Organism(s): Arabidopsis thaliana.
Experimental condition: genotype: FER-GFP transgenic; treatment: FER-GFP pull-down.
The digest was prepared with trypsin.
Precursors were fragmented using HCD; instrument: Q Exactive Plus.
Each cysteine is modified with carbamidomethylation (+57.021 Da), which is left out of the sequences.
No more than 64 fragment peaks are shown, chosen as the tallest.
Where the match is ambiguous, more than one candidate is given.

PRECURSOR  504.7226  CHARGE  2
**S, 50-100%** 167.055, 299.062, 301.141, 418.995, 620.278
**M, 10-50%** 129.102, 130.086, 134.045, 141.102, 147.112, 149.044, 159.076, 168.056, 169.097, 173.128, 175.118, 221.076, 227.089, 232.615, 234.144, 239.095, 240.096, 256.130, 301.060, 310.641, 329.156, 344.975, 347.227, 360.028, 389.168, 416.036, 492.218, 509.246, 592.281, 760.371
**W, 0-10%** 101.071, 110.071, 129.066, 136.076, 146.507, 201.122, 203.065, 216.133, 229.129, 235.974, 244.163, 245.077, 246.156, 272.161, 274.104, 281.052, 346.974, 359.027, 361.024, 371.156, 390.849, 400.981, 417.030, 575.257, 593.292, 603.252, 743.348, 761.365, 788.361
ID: RGDYQPASD
Probability correct: 0.98
Calculated monoisotopic mass: 1007.4308 Da | Matched intensity: 27% | Backbone bonds with an ion: 5 of 8 | Observed mass: 1007.431 Da | Stretches of unproven order: R1-D3, P6-A7
Peaks accounted for: 101.071 = immonium Q | 134.045 = y1 | 136.076 = immonium Y | 203.065 = y2-H2O | 221.076 = y2 | 256.130 = int. PAS | 274.104 = y3-H2O | 310.641 = b5++ | 329.156 = b3 | 371.156 = y4-H2O | 389.168 = y4 | 492.218 = b4 | 592.281 = a5 | 603.252 = b5-NH3 | 620.278 = b5 | 760.371 = a7 | 788.361 = b7